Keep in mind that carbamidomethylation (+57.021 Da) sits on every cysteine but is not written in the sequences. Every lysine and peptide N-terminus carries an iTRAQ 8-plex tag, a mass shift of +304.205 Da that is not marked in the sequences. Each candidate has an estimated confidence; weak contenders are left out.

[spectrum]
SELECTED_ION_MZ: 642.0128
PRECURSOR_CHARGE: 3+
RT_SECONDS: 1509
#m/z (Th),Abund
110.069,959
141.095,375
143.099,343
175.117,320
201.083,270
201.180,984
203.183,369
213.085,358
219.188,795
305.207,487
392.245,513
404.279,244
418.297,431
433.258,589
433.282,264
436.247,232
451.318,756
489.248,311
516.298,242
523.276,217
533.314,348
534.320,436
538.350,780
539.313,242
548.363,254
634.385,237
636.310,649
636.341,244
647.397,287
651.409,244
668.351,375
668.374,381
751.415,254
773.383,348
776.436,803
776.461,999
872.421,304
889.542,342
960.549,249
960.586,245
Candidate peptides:
* IDTPTELVDLNHPR (90%)
Modifications: only the fixed ones; Formula: C77[13C]7H138N23[15N]O27; Error: -10.5 ppm; Explained intensity: 15%; Measured neutral mass: 1923.017 Da
Interpreted peaks: Imm-H at 110.069, y1 at 175.117, b1 at 418.297, y4 at 523.276, b2 at 533.314, precursor-NH3+++ at 636.341

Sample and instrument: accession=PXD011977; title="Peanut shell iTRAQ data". The sample is from Arachis hypogaea. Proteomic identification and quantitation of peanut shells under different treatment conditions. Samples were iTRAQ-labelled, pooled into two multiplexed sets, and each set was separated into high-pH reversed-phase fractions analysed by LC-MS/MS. The peptides result from digestion with trypsin. Instrument: TripleTOF 5600.